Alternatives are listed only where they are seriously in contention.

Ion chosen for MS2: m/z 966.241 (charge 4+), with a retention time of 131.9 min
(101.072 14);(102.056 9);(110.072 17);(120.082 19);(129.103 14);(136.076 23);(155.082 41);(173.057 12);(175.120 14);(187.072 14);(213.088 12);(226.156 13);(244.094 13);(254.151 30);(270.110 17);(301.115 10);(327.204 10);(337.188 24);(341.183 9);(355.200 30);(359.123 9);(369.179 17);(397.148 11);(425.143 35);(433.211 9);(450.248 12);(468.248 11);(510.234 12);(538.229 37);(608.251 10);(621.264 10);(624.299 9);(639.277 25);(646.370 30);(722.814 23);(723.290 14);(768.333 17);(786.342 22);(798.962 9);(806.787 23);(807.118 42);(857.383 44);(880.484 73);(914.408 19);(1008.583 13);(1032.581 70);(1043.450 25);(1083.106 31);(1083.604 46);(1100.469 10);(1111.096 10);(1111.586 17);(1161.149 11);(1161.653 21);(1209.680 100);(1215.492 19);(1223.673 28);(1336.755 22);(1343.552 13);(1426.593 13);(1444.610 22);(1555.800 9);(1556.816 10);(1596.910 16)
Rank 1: DGDHITFAGEGDQTPGVTPGDVVFIISQKPHPVFQR 99%
Modifications: none; Explained intensity: 88%; Bond coverage: 23 of 35; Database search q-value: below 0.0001; Protein match: Type I HSP40 co-chaperone (YDJ1, A0A1D8PSQ3); Protein positions: 221-256; Taxon: Candida albicans; Measured neutral mass: 3860.935 Da
Interpreted peaks: 101.072 = Imm-Q, 102.056 = Imm-E, 110.072 = Imm-H, 120.082 = Imm-F, 155.082 = internal PG, 173.057 = b2, 175.120 = y1, 187.072 = internal GE, 226.156 = internal KP, 244.094 = internal DQ, 254.151 = internal PGV, 270.110 = internal PGD, 301.115 = internal GDQ, 355.200 = internal TPGV, 359.123 = internal GEGD, 369.179 = internal PGDV, 397.148 = a4, 425.143 = b4, 450.248 = y3, 468.248 = internal PGDVV, 510.234 = a5, 538.229 = b5, 608.251 = b12(2+), 621.264 = b6-H2O, 639.277 = b6, 646.370 = y5, 722.814 = b14(2+), 768.333 = b7-H2O, 786.342 = b7, 798.962 = y13(2+), 806.787 = y22(3+), 807.118 = y22(3+) 13C, 857.383 = b8, 880.484 = y7, 914.408 = b9, 1008.583 = y8, 1032.581 = y18(2+), 1043.450 = b10, 1083.106 = y19(2+), 1083.604 = y19(2+) 13C, 1100.469 = b11, 1161.149 = y21(2+), 1161.653 = y21(2+) 13C, 1209.680 = y22(2+), 1215.492 = b12, 1223.673 = y10, 1336.755 = y11, 1343.552 = b13, 1426.593 = b14-H2O, 1444.610 = b14, 1596.910 = y13

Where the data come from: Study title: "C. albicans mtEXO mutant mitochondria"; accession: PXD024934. The sample originates from Candida albicans. Sample conditions: material: isolated mitochondria; extract: FASP trypsin digest. Protease used: trypsin. Recorded with HCD fragmentation (instrument: LTQ Orbitrap Elite).